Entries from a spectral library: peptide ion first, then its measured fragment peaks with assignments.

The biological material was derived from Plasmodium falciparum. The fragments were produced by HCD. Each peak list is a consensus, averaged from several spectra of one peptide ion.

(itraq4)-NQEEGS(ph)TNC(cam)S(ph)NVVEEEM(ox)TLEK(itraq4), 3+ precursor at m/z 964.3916
102.06 15 imm(E)
110.07 10
129.10 8
136.06 11
136.08 29
145.11 17 cleaved tag
184.07 12
201.12 11 int VE-CO
202.08 9
212.07 13
216.10 8 int TN
228.13 11
229.09 22
229.12 14 int VE
230.08 17
241.08 13 int EE-H2O
244.09 9
245.08 9
253.09 14
259.09 15 int EE
259.15 13 b1+
283.14 13
291.22 100 y1+
352.16 9
387.21 9 b2+
398.17 11
402.25 20 y2-H2O+
405.26 15
420.26 51 y2+
484.71 11
493.72 12
516.25 29 b3+
533.34 31 y3+
550.27 10
562.74 8
573.74 10
588.74 8
611.25 8
634.39 33 y4+
645.30 40 b4+
646.79 7
669.30 12
669.80 12
702.32 20 b5+
717.43 15 y5-CH4SO+
763.79 13
771.34 18 b6-H3PO4+
781.43 12 y5+
846.47 13 y6-CH4SO+
854.38 10
865.93 27
872.39 14 b7-H3PO4+
910.47 12 y6+
968.42 9
975.51 16 y7-CH4SO+
986.43 40 b8-H3PO4+
1039.51 15 y7+
1084.41 12 b8+
1086.54 11
1104.56 29 y8-CH4SO+
1150.54 10 y8-H2O+
1168.55 25 y8+
1203.62 22 y9-CH4SO+
1267.63 20 y9+
Posterior probability: 85%
Other candidates: (itraq4)-NQEEGST(ph)NC(cam)S(ph)NVVEEEM(ox)TLEK(itraq4), 10%